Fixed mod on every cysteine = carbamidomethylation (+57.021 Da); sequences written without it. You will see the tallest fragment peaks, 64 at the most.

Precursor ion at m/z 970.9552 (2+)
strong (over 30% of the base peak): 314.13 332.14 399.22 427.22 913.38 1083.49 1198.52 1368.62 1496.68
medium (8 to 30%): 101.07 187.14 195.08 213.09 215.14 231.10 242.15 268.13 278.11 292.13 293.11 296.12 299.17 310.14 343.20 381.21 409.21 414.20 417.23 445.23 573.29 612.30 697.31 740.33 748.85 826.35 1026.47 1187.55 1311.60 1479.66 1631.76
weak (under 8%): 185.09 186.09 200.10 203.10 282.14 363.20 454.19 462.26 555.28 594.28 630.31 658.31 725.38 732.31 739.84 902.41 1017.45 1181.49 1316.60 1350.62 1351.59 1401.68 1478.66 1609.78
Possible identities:
1) ETTIQGLDGLSERCAQY (confidence 99%)
PTMs: only the fixed ones
Bond coverage: 12 of 16
Protein: Fructose-bisphosphate aldolase B (ALDOB, P05062)
Order not fixed by the main ion series: E1-T2, R13-A15, Q16-Y17
Explained peaks: 101.07: Q immonium | 186.09: QG internal | 187.14: TI-CO internal | 200.10: AQ internal | 203.10: a2 | 213.09: b2-H2O | 215.14: TI internal | 231.10: b2 | 242.15: IQ internal | 292.13: y2-H2O | 293.11: y2-NH3 | 299.17: IQG internal | 310.14: y2 | 314.13: b3-H2O | 332.14: b3 | 343.20: TIQ internal | 399.22: LDGL internal | 414.20: QGLD internal | 417.23: a4 | 427.22: b4-H2O | 445.23: b4 | 555.28: b5-H2O | 573.29: b5 | 612.30: b6-H2O | 630.31: b6 | 697.31: y5 | 725.38: b7-H2O | 739.84: y13-H2O^2+ | 740.33: y13-NH3^2+ | 748.85: y13^2+ | 826.35: y6 | 913.38: y7 | 1026.47: y8 | 1083.49: y9 | 1181.49: y10-NH3 | 1198.52: y10 | 1311.60: y11 | 1350.62: y12-H2O | 1351.59: y12-NH3 | 1368.62: y12 | 1478.66: y13-H2O | 1479.66: y13-NH3 | 1496.68: y13 | 1609.78: y14 | 1631.76: b15

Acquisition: Organism: Homo sapiens. Conditions of this sample: method: Q Exactive, LC-MS/MS. Precursor fragmentation: HCD.